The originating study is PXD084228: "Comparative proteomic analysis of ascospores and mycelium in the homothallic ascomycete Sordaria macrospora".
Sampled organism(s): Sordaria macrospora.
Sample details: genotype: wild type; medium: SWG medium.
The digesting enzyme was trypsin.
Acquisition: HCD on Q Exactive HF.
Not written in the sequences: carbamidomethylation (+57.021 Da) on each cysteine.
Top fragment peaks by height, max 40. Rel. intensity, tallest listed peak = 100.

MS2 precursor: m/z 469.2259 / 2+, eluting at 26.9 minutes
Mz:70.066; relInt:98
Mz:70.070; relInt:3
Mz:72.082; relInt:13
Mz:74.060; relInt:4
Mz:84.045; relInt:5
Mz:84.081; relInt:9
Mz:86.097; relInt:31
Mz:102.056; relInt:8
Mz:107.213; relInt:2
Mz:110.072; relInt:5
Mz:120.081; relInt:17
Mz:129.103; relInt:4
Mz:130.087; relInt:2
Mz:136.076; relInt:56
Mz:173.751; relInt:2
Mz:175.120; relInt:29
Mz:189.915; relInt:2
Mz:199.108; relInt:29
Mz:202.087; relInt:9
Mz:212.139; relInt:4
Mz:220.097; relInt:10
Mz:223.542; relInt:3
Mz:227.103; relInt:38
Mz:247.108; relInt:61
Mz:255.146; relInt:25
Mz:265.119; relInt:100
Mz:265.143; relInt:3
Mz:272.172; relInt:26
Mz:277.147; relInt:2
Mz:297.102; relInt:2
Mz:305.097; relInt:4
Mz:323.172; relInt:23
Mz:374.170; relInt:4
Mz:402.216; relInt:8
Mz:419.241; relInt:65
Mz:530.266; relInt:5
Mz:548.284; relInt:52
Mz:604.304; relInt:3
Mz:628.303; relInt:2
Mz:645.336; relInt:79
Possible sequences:
- EYPEFPR: very strong, 99%
Formula: C44H60N10O13; Precursor mass error: +3.3 ppm; Intensity explained: 78%; Bonds covered: 5 of 6; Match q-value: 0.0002; From protein: V-type proton ATPase catalytic subunit A (SMACR_07533, A0A8S8ZUJ3); Residues: 687-693; Species: Sordaria macrospora; Neutral mass: 936.437 Da; Stretches of unproven order: E1-Y2
Peak labels:
mz,ion
265.119,a(2)
70.066,P immonium
645.336,y(5)
419.241,y(3)
136.076,Y immonium
548.284,y(4)
227.103,int. PE
199.108,int. PE-CO
175.120,y(1)
272.172,y(2)
255.146,y(2)-NH3
323.172,y(5)^2
120.081,F immonium
102.056,a(1)
402.216,y(3)-NH3
84.045,E-H2O immonium
374.170,int. PEF